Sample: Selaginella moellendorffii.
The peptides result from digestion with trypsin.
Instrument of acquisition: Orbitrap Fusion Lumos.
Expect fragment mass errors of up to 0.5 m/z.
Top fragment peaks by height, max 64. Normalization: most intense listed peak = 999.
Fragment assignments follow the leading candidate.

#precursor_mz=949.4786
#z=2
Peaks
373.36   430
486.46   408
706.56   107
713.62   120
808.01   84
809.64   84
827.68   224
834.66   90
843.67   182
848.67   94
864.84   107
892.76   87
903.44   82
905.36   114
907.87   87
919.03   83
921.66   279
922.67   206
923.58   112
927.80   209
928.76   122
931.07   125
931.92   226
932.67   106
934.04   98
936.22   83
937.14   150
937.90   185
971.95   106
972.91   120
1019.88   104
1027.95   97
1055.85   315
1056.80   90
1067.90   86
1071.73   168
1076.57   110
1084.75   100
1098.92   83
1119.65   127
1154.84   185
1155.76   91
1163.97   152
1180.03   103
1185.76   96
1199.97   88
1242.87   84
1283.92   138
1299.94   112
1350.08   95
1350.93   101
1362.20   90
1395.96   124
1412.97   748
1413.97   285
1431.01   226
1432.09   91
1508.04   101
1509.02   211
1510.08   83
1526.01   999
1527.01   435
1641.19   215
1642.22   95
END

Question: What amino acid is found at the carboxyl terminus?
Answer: Arginine (R)

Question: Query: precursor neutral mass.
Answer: Take the m/z, subtract 1.00728, multiply what remains by 2, and you get 1896.943 Da.

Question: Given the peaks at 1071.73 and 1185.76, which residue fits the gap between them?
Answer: Difference 114.03, in line with asparagine (N) (residue mass 114.04).

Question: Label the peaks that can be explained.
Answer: 373.36 = b4+ or y3+, 486.46 = b5+ or y4+, 713.62 = y6+, 809.64 = y7-H2O+, 827.68 = y7+, 843.67 = b8+, 1055.85 = y9+, 1056.80 = y9+ 13C, 1071.73 = b10+, 1154.84 = y10+, 1155.76 = y10+ 13C, 1185.76 = b11+, 1283.92 = y11+, 1395.96 = y12-NH3+, 1412.97 = y12+, 1413.97 = y12+ 13C, 1508.04 = y13-H2O+ or b14-H2O+, 1509.02 = y13-NH3+ or b14-NH3+, 1526.01 = y13+, 1527.01 = y13+ 13C

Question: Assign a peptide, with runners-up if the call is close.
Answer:
- DADALEEVDLNNILPTR (almost certain)

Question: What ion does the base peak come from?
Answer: At m/z 1526.01: y13+, corresponding to the last 13 residues (LEEVDLNNILPTR), charge 1+.

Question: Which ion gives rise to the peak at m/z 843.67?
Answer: The ion b8+ accounts for m/z 843.67: the first 8 residues (DADALEEV), charge 1+.

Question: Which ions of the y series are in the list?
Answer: y6, y7, y9, y10, y11, y12 and y13.